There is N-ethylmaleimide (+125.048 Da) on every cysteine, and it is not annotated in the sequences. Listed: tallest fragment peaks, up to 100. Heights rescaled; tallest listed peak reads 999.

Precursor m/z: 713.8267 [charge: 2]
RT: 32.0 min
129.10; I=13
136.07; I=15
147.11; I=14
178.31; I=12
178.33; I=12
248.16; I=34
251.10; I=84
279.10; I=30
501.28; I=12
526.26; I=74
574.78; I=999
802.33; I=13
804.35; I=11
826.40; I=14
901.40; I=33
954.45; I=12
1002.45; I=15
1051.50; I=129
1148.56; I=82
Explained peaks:
y1: 147.11
y2: 248.16
y7: 826.40
y8: 954.45
y9: 1051.50
y9++: 526.26
y10: 1148.56
y10++: 574.78
b2: 279.10
y1-H2O: 129.10
a2: 251.10
Imm-Y: 136.07
Possible identities:
#1 DYPPQDNSYVTK (0.99)
PTMs: none
Calculated mass: 1425.6412 Da
Precursor mass error: -1.7 ppm
Backbone bonds with an ion: 6 of 11
Precursor neutral mass: 1425.639 Da

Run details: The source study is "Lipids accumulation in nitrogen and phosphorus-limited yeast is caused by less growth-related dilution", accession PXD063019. The study covers Yarrowia lipolytica and Rhodotorula toruloides. The study tests whether lipid accumulation in nitrogen- or phosphorus-limited oleaginous yeasts comes from higher lipid biosynthetic flux or from less dilution by growth, using 13C-glucose tracing and quantitative proteomics in Rhodotorula toruloides and Yarrowia lipolytica. These runs are label-free, absolute-quantification proteomics of R. toruloides lysate spiked with the UPS2 standard and fractionated by reverse-phase HPLC. Sample conditions: strain: IFO0880; material: cells; method: label-free data-dependent acquisition, Orbitrap Fusion Lumos. Protease used: trypsin. Fragmentation by HCD.